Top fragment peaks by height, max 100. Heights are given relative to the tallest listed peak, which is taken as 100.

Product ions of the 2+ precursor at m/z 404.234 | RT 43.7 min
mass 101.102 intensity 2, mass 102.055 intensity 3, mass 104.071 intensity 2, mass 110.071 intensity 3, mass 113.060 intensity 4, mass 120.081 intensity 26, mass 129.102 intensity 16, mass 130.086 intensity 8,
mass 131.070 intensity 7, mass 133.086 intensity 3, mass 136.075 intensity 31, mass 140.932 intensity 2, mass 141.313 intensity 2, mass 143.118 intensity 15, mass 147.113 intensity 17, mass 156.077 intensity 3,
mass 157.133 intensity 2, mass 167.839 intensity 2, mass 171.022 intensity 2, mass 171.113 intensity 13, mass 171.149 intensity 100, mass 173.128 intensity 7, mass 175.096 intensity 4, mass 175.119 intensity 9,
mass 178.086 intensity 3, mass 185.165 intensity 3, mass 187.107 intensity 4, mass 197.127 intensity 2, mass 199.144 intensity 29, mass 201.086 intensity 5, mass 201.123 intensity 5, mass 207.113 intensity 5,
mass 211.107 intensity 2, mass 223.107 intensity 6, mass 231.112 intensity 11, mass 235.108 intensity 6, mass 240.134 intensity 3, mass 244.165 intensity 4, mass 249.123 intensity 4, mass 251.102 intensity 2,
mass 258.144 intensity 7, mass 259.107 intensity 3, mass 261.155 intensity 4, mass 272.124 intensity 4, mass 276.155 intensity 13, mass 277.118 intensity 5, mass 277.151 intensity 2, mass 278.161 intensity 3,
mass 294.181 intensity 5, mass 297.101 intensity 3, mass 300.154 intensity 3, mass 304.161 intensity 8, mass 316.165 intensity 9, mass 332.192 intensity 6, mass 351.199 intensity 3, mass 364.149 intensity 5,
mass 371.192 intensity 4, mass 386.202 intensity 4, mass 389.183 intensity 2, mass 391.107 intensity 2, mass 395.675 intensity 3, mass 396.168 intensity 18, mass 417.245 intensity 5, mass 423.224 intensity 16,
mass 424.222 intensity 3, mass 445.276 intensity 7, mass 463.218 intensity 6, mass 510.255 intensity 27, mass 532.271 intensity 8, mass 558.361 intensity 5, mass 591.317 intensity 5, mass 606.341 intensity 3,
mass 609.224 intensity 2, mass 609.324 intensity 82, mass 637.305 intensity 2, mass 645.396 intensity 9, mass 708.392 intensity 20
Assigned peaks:
y1 147.113
y2 276.155
y3 423.224
y4 510.255
y5 609.324
y6 708.392
b2 199.144
y1-18 129.102
y1-17 130.086
y2-18 258.144
y5-18 591.317
a2 171.149
int(VS) 187.107
int(SF-28) 207.113
int(SF) 235.108
int(FE-28) 249.123
int(FE-18) 259.107
int(FE) 277.118
int(SFE) 364.149
int(VSFE) 463.218
E immonium 102.055
F immonium 120.081
Likeliest peptide: VVVSFEK - 0.99
Chemical formula: C38H62N8O11 | Calculated mass: 806.4538 Da | Source protein: Fe2OG dioxygenase domain-containing protein (Mp_5g06530, A0AAF6BFL5) | Location: 68-74 | Neutral mass: 806.453 Da

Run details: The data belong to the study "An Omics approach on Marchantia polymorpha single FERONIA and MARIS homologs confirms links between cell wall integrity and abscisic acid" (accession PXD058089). Species of origin: Marchantia polymorpha. The sample: run type: fraction series; material: thallus with rhizoids; pooled conditions: Tak-1, Tak-2, Mpfer-1, Mpmri-1; extract: strong cation exchange fractionation; fraction: SCX fraction 6. Proteins were cut into peptides with trypsin. Run on Q Exactive Plus, fragmented with HCD.